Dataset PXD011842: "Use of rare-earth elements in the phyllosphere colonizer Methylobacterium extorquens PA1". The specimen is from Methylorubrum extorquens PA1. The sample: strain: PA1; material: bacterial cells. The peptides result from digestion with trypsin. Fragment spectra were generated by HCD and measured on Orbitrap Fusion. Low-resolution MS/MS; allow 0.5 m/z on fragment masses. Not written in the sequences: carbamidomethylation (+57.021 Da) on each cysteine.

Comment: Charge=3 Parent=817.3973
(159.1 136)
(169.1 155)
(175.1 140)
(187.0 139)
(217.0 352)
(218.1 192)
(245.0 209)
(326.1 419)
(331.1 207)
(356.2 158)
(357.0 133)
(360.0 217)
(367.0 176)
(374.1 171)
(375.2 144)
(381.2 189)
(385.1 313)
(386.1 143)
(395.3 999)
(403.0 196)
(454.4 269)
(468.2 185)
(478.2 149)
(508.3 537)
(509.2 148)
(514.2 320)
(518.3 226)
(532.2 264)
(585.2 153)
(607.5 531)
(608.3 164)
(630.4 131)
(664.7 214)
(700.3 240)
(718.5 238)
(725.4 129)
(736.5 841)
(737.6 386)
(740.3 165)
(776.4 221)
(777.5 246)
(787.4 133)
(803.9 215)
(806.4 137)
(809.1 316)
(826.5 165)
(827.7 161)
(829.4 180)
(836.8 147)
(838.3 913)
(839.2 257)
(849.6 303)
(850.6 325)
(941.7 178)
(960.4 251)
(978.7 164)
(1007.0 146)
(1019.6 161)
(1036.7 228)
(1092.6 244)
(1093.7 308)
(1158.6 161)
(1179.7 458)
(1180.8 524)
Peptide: GTDEEPFPVEGLSGGEIEVLGYR
Confidence: 0.99
Bond coverage: 13 of 22
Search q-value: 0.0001
Neutral mass: 2449.170 Da
Fragment annotation: [(175.1, "y1"), (395.3, "y3"), (508.3, "y4"), (607.5, "y5"), (736.5, "y6"), (849.6, "y7"), (978.7, "y8"), (1092.6, "y10"), (1179.7, "y11"), (838.3, "y16^2"), (960.4, "y18^2"), (159.1, "b2"), (532.2, "b5"), (776.4, "b7"), (1158.6, "b11"), (1019.6, "b20-H2O^2"), (509.2, "y4 iso1"), (608.3, "y5 iso1"), (737.6, "y6 iso1")]